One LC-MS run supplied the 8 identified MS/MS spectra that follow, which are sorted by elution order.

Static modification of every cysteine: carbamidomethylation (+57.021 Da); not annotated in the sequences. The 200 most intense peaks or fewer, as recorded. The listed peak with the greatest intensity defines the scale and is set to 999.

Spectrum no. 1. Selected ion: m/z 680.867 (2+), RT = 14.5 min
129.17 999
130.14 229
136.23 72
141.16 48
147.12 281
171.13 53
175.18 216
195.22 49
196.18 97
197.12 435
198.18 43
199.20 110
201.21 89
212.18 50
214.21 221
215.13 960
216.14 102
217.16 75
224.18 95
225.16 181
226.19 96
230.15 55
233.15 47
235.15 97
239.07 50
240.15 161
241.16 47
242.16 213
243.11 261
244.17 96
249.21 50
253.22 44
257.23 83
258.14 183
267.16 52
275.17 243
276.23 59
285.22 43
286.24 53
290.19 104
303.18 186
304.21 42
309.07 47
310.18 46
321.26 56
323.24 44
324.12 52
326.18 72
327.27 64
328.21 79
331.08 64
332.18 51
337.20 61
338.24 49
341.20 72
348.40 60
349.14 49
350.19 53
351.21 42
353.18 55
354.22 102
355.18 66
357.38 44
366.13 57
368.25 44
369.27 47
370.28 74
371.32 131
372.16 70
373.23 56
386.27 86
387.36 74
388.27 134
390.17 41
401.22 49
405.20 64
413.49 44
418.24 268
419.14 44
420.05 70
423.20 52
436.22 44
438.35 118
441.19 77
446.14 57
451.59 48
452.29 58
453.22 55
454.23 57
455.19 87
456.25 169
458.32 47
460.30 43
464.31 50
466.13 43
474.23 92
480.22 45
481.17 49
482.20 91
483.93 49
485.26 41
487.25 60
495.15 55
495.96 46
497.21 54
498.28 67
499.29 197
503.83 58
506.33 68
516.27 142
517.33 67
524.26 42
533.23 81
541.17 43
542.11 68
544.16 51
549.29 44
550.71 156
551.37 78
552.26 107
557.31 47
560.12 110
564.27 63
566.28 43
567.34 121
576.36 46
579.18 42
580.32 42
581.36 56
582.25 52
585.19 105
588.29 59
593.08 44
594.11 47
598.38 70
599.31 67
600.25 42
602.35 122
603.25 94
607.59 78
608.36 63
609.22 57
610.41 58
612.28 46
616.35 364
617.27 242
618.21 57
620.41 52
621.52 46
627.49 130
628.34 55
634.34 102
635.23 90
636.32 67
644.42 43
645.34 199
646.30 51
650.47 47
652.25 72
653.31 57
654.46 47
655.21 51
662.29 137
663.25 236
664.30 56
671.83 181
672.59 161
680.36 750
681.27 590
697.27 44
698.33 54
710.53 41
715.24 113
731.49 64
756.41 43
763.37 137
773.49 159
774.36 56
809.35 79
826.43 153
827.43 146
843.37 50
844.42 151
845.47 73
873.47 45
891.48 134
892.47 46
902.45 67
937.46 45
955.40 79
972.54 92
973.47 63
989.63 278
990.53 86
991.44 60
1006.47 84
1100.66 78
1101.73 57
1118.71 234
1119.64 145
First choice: ELESEKEQLKK
Assignment confidence: confident, 99%
Protein match: Girdin (CCDC88A, Q3V6T2)
Residues: 729-739
Protein's organism: Homo sapiens
Ions assigned:
- y1-H2O+, 129.17
- y1+, 147.12
- a2+, 215.13
- b2-H2O+, 225.16
- b2+, 243.11
- y2-H2O+, 257.23
- y2-NH3+, 258.14
- y2+, 275.17
- b3-H2O+, 354.22
- y3-H2O+, 370.28
- y3+, 388.27
- b4-H2O+, 441.19
- y4-NH3+, 499.29
- y4+, 516.27
- y4+ M+1, 517.33
- b5+, 588.29
- y10++, 616.35
- y5+, 645.34
- y5+ M+1, 646.30
- precursor-H2O++, 671.83
- b6-H2O+, 698.33
- y6+, 773.49
- y6+ M+1, 774.36
- b8-H2O+, 955.40
- y8-NH3+, 972.54
- y8+, 989.63
- y8+ M+1, 990.53
- y9+, 1118.71
- y9+ M+1, 1119.64

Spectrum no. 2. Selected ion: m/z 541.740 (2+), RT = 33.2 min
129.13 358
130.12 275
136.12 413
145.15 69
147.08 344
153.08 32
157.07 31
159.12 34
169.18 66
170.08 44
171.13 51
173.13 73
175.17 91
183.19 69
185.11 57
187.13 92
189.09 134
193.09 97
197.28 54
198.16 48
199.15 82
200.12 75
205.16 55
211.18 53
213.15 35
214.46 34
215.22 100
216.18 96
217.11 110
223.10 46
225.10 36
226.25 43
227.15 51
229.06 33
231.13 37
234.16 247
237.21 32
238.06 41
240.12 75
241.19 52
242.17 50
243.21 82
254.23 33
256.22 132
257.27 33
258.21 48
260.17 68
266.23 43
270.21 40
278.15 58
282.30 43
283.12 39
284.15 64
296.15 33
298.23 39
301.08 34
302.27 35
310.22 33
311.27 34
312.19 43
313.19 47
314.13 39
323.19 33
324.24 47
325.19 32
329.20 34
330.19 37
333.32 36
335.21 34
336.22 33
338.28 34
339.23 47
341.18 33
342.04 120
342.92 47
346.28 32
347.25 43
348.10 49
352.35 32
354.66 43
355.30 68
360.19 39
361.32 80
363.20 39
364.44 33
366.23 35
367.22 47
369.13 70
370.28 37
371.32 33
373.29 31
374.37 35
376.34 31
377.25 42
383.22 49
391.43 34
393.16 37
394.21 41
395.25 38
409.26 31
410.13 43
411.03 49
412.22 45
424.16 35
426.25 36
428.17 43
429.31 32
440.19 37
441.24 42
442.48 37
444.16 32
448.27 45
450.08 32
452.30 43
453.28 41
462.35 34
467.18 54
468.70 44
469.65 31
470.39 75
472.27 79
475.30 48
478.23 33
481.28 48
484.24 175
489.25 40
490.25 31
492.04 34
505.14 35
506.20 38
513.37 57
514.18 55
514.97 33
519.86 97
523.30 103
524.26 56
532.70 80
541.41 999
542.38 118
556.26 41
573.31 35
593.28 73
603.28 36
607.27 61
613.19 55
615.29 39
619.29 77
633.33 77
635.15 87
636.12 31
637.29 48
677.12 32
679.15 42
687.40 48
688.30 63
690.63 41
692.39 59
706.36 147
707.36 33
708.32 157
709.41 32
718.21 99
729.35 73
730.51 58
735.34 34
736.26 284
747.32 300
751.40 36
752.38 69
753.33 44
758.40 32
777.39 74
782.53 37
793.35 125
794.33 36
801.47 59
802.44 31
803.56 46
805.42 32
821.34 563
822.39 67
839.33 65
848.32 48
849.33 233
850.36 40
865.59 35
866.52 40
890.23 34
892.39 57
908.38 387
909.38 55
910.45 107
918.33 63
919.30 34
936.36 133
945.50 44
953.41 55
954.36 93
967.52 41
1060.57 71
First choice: SSDGTYHTSK
Assignment confidence: confident, 99%
Protein match: Putative protein C3P1 (C3P1, Q6ZMU1)
Residues: 178-187
Protein's organism: Homo sapiens
Ions assigned:
- y1-H2O+, 129.13
- imm Y, 136.12
- y1+ or a2+, 147.08
- b2-H2O+, 157.07
- b2+, 175.17
- y2-NH3+, 217.11
- y2+, 234.16
- y3+, 335.21
- y4+, 472.27
- precursor-H2O++, 532.70
- y6+, 736.26
- y7+, 793.35
- y7+ M+1, 794.33
- b8+, 849.33
- b8+ M+1, 850.36
- y8+, 908.38
- y8+ M+1, 909.38
- b9-H2O+, 918.33
- b9-H2O+ M+1, 919.30
- b9+, 936.36

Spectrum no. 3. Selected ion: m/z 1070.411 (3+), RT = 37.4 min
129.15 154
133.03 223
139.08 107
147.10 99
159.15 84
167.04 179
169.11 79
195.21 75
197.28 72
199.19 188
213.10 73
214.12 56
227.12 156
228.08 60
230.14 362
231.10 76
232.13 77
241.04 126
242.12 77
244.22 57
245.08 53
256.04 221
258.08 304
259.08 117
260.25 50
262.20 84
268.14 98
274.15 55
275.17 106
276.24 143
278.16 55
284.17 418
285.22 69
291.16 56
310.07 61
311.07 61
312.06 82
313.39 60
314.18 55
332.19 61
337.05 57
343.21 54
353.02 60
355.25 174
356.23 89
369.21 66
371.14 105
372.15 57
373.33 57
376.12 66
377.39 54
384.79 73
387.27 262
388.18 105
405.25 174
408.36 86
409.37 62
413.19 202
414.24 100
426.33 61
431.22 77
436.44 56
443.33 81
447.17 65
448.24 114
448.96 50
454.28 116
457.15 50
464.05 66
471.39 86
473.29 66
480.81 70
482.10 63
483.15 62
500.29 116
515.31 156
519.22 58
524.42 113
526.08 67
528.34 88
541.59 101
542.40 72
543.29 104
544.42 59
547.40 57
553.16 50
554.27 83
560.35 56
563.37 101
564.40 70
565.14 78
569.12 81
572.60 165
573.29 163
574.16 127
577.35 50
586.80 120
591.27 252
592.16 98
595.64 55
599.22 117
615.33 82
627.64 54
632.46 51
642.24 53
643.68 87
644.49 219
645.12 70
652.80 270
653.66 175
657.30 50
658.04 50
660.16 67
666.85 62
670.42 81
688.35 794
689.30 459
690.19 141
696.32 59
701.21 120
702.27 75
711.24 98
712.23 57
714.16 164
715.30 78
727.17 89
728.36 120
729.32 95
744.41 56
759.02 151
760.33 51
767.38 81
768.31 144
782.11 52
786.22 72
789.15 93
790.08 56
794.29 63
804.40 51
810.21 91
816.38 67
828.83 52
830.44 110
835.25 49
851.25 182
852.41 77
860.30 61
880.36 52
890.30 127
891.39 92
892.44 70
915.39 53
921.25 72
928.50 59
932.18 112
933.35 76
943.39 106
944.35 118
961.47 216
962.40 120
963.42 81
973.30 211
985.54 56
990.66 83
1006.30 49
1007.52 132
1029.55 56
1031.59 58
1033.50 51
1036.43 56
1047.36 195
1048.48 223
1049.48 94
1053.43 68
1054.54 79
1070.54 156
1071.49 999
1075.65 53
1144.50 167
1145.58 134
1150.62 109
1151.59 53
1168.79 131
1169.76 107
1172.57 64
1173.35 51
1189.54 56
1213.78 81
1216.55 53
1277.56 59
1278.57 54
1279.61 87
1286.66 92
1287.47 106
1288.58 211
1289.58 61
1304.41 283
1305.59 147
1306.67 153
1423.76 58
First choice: CPPVHHGCEDDPCPEGSECVSDPWEEK
Assignment confidence: probable, 90%
Protein match: Protocadherin Fat 1 (FAT1, Q14517)
Residues: 3787-3813
Protein's organism: Homo sapiens
Ions assigned:
- y1-H2O+, 129.15
- a1+, 133.03
- y1+, 147.10
- imm W, 159.15
- a2+, 230.14
- b2+, 258.08
- y2+, 276.24
- y3+, 405.25
- b4+, 454.28
- b8++, 473.29
- b5-H2O+ or y4-H2O+, 573.29
- y4+ or b5+, 591.27
- b11++, 652.80
- y5+, 688.35
- y5+ M+1, 689.30
- b6+, 728.36
- b7-H2O+ or y13-H2O++, 767.38
- y7+, 890.30
- y7+ M+1, 891.39
- b10+, 1189.54
- b11+, 1304.41
- b11+ M+1, 1305.59

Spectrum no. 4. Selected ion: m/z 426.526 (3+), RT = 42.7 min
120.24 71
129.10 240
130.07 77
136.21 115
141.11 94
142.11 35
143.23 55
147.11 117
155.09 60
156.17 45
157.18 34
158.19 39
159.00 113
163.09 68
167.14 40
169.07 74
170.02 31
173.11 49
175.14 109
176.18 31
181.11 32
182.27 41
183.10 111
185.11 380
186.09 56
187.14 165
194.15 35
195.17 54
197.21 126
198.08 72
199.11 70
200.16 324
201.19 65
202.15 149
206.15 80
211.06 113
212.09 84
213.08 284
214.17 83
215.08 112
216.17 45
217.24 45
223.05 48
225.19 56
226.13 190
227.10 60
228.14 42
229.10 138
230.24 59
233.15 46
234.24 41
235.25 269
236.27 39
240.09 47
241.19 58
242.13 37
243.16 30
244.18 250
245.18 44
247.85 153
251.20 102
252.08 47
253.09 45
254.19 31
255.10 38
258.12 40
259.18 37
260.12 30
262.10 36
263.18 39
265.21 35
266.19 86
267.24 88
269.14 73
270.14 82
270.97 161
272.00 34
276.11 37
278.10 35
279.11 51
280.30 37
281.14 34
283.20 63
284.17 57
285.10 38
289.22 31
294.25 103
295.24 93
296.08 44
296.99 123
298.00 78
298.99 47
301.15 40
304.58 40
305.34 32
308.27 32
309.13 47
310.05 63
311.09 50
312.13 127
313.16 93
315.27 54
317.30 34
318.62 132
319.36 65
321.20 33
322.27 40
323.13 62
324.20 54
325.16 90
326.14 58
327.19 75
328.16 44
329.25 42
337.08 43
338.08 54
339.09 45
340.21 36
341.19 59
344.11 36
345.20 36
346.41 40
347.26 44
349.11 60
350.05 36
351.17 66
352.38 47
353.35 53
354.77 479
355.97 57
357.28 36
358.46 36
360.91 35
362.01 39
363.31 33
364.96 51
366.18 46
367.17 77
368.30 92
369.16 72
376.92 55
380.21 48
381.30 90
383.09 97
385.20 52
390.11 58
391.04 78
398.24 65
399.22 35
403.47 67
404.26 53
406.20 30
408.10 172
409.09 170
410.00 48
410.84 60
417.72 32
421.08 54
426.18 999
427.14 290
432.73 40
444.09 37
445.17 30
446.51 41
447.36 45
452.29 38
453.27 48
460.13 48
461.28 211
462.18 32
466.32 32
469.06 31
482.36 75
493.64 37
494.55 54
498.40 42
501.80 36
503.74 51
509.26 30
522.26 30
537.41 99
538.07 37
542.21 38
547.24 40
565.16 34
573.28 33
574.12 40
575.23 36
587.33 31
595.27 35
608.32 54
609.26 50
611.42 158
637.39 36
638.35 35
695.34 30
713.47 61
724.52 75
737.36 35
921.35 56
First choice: QQVPSEDSMEK
Assignment confidence: probable, 85%
Protein match: Kinesin-like protein KIF20A (KIF20A, O95235)
Residues: 54-64
Protein's organism: Homo sapiens
Ions assigned:
- y1-H2O+ or b2++, 129.10
- y1+, 147.11
- y4++, 247.85
- b5++, 270.97
- y2+, 276.11
- b4+, 453.27

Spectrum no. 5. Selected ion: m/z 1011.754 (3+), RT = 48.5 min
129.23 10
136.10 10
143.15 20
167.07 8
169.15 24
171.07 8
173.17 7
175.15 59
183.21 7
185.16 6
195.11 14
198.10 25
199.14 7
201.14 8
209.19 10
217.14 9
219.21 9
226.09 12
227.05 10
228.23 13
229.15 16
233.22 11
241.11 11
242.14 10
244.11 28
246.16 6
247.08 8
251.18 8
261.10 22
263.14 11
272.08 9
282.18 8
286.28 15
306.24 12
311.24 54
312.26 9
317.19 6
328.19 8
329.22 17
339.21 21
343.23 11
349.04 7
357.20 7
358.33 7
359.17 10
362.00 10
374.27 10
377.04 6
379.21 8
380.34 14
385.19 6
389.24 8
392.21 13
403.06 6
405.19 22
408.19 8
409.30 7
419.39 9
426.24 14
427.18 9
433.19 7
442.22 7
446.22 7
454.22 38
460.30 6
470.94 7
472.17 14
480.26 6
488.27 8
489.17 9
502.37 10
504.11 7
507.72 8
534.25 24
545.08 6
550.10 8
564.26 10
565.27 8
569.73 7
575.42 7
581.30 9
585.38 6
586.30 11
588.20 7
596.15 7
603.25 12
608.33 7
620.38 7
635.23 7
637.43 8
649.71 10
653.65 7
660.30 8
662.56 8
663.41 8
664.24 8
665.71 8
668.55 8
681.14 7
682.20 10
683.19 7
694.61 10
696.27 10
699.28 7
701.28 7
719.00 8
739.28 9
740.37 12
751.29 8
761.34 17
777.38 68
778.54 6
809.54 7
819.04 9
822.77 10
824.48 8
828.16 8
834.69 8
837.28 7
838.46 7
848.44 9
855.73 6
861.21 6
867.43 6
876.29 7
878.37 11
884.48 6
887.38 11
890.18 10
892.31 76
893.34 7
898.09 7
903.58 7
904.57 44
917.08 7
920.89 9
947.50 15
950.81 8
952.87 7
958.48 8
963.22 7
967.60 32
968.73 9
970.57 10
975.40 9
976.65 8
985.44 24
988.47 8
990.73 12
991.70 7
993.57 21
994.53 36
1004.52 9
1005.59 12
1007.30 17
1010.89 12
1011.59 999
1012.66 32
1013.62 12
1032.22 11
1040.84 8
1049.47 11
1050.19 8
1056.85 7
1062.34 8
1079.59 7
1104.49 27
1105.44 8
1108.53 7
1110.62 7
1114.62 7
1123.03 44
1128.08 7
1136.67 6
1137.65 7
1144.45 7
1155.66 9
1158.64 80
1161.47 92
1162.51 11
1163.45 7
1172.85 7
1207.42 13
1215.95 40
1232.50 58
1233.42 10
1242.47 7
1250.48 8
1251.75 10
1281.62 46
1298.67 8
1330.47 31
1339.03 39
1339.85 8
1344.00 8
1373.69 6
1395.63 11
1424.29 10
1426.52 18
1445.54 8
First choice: EGGIDMDAFQEREEGHAGPDDNEEVMR
Assignment confidence: confident, 99%
Protein match: General transcription factor IIE subunit 1 (GTF2E1, P29083)
Residues: 297-323
Protein's organism: Homo sapiens
Ions assigned:
- y1+, 175.15
- b3-H2O+, 226.09
- b3+, 244.11
- y2+, 306.24
- b4+, 357.20
- y3+, 405.19
- b5-H2O+, 454.22
- b5+, 472.17
- y4+, 534.25
- b6+, 603.25
- y6+, 777.38
- y6+ M+1, 778.54
- y7+, 892.31
- y7+ M+1, 893.34
- y16++, 920.89
- y17++, 985.44
- y18++, 1049.47
- y9+, 1104.49
- y9+ M+1, 1105.44
- y19++, 1123.03
- y10-NH3+, 1144.45
- y20++, 1158.64
- y10+, 1161.47
- y10+ M+1, 1162.51
- y21++, 1215.95
- y11+, 1232.50
- y11+ M+1, 1233.42
- b23++, 1250.48
- y22++, 1281.62
- y23++, 1339.03
- y24++, 1395.63
- y25++, 1424.29
- y13+, 1426.52

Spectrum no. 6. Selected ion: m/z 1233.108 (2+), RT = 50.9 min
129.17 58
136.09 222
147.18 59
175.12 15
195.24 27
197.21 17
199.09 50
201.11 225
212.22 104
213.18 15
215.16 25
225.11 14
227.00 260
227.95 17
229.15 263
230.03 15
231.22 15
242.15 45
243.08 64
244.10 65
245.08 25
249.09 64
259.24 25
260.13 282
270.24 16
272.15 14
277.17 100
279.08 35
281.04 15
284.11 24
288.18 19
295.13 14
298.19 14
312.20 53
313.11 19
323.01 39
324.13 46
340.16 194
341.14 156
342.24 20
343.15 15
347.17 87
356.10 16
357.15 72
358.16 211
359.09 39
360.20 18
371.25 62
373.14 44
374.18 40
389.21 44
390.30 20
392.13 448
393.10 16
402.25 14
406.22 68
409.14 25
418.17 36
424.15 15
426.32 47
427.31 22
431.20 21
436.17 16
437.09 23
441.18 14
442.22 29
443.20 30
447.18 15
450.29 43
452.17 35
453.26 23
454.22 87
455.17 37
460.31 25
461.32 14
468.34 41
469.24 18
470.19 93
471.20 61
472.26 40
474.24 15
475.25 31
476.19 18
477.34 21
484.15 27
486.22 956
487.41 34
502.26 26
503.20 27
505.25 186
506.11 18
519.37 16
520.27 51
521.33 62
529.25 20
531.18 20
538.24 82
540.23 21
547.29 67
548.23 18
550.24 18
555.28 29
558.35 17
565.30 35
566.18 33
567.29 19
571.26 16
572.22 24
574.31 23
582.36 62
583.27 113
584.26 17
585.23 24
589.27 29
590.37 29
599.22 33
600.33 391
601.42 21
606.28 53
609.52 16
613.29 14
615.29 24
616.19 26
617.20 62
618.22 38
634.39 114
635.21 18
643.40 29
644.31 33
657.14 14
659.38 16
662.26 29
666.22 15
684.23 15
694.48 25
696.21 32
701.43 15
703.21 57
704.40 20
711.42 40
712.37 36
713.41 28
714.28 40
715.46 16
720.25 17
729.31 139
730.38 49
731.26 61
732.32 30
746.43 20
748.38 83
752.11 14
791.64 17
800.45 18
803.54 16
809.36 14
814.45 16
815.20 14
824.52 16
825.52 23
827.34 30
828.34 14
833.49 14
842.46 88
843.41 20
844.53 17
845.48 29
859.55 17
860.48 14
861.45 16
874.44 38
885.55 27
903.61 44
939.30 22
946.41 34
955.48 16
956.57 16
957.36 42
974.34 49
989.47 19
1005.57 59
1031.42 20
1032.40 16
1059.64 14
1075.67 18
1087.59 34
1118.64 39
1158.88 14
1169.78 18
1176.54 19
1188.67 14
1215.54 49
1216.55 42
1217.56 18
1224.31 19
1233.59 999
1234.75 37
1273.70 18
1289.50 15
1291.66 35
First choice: DIEISTEEEKDTGDLKDSSLLK
Assignment confidence: confident, 99%
Protein match: La-related protein 7 (LARP7, Q4G0J3)
Residues: 333-354
Protein's organism: Homo sapiens
Ions assigned:
- y1+, 147.18
- a2+, 201.11
- b2+, 229.15
- y2+, 260.13
- b3-H2O+, 340.16
- b3+, 358.16
- b3+ M+1, 359.09
- y3+, 373.14
- b4-NH3+, 454.22
- b4-NH3+ M+1, 455.17
- y4+, 460.31
- b5-H2O+, 540.23
- y5+, 547.29
- y5+ M+1, 548.23
- y6-H2O+, 644.31
- y6+, 662.26
- y8-H2O+, 885.55
- y8+, 903.61
- y12+, 1291.66

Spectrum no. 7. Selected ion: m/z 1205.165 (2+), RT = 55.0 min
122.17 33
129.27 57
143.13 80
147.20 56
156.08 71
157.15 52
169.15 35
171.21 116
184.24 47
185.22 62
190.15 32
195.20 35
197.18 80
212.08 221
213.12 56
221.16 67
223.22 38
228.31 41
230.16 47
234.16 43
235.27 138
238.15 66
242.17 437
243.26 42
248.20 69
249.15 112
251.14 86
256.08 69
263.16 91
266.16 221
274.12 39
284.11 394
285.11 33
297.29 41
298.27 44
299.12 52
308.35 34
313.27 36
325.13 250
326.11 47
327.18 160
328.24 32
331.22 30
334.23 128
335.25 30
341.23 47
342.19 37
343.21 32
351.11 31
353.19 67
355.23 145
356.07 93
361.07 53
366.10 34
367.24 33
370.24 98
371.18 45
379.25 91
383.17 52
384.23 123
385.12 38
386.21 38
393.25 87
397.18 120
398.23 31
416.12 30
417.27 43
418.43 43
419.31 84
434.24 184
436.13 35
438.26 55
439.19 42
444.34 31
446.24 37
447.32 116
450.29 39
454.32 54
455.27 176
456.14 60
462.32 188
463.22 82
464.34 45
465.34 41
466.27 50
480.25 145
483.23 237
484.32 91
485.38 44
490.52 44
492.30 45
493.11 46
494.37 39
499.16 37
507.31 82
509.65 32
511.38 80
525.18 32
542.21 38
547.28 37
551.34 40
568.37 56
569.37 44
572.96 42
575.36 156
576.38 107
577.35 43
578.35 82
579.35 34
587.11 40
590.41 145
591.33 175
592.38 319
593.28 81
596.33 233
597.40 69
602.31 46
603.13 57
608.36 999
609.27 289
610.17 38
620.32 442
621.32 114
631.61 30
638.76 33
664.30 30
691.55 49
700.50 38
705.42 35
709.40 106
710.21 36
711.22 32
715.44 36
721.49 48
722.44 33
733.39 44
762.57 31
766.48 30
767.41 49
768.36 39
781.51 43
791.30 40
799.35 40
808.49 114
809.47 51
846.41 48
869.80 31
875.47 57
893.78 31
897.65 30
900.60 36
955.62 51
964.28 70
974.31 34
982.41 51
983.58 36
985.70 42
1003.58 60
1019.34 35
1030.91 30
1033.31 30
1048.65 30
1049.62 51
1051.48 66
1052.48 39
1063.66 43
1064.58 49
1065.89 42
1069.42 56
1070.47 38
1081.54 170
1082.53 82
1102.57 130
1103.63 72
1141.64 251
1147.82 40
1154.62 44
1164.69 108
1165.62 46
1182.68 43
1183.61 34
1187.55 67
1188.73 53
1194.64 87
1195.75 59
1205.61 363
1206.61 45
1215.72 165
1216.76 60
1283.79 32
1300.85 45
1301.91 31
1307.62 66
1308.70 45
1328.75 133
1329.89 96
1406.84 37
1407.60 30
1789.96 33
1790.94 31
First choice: GLAIQHPGTQVLIGTDSIPNLHK
Assignment confidence: confident, 99%
Protein match: E3 ubiquitin-protein ligase UBR4 (UBR4, Q5T4S7)
Residues: 4728-4750
Protein's organism: Homo sapiens
Ions assigned:
- a2+, 143.13
- y1+, 147.20
- b2+, 171.21
- b3+, 242.17
- y2-H2O+, 266.16
- y2+, 284.11
- a4+, 327.18
- b4+, 355.23
- y3-H2O+, 379.25
- y3+, 397.18
- y3+ M+1, 398.23
- a5+, 455.27
- b5-NH3+, 466.27
- b5+, 483.23
- b5+ M+1, 484.32
- y4+, 511.38
- y5-H2O+, 590.41
- y5-NH3+, 591.33
- a6+, 592.38
- b6-H2O+, 602.31
- y5+, 608.36
- y5+ M+1, 609.27
- b6+, 620.32
- b6+ M+1, 621.32
- y6+, 721.49
- y7+, 808.49
- y7+ M+1, 809.47
- b9+, 875.47
- b10+, 1003.58
- y10+, 1081.54
- y10+ M+1, 1082.53
- b11+, 1102.57
- b11+ M+1, 1103.63
- y11+, 1194.64
- y11+ M+1, 1195.75
- b12+, 1215.72
- b12+ M+1, 1216.76
- y12+, 1307.62
- y12+ M+1, 1308.70
- b13+, 1328.75
- b13+ M+1, 1329.89
- y13+, 1406.84
- y17+, 1789.96
- y17+ M+1, 1790.94

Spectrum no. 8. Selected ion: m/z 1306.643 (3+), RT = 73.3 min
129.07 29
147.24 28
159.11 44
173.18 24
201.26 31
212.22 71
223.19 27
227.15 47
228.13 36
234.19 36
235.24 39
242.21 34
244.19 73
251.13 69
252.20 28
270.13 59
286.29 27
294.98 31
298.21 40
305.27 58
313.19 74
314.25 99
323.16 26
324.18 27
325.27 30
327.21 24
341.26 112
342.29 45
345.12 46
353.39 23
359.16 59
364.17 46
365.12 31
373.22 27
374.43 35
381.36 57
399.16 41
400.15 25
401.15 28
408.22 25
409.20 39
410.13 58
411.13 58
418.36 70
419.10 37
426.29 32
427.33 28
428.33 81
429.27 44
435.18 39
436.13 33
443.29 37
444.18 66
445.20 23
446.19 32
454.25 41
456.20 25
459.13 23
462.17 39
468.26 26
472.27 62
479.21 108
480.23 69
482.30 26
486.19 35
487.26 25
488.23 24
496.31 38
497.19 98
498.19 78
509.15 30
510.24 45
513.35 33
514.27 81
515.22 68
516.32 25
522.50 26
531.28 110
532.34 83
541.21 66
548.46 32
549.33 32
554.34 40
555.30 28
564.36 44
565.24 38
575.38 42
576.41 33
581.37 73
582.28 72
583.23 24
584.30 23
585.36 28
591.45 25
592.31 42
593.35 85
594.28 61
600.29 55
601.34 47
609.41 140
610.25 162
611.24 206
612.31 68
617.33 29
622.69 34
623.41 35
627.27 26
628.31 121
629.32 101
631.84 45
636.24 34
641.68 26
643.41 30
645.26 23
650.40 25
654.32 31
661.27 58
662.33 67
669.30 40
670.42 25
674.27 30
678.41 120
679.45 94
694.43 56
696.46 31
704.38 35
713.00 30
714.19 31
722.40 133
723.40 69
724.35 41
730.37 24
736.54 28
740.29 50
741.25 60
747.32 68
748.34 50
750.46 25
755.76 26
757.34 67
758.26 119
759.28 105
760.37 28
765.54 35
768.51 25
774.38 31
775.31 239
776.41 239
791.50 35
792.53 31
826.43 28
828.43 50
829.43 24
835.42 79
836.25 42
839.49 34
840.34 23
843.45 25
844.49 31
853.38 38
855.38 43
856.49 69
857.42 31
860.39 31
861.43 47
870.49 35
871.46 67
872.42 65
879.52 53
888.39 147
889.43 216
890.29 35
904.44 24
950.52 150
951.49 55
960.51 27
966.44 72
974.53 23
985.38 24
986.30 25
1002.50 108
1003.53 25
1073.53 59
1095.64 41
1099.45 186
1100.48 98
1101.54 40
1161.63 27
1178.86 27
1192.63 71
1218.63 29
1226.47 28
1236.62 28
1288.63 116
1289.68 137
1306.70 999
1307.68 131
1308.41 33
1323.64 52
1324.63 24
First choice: VTSAIHLIDPNTLQVADIDGSTFWSHPFNSLCHPK
Assignment confidence: confident, 98%
Protein match: 60S ribosomal export protein NMD3 (NMD3, Q96D46)
Residues: 277-311
Protein's organism: Homo sapiens
Ions assigned:
- y1-H2O+, 129.07
- imm W, 159.11
- y2-NH3+, 227.15
- y2+, 244.19
- b3-H2O+, 270.13
- b4+, 359.16
- y7++, 428.33
- b5-H2O+, 454.25
- b5+, 472.27
- y4+, 541.21
- b6+, 609.41
- y5+, 654.32
- b7-H2O+, 704.38
- b7+, 722.40
- b8+, 835.42
- b8+ M+1, 836.25
- y7+, 855.38
- b9+, 950.52
- y8+, 1002.50
- y8+ M+1, 1003.53
- y9+, 1099.45
- y9+ M+1, 1100.48
- b11+, 1161.63
- y10+, 1236.62
- y11+, 1323.64
- y11+ M+1, 1324.63

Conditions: Taxonomy: Homo sapiens. Conditions of this sample: run type: fraction series; strain: HCCLM3; material: cultured cells; health: hepatocellular carcinoma; medium: DMEM with 10% fetal bovine serum; extract: whole-cell lysate tryptic peptides, high-pH reversed-phase fractionated; fraction: 1. Proteins were cut into peptides with trypsin. Spectra from Q Exactive HF, fragmentation method HCD. Expect fragment mass errors of up to 0.5 m/z.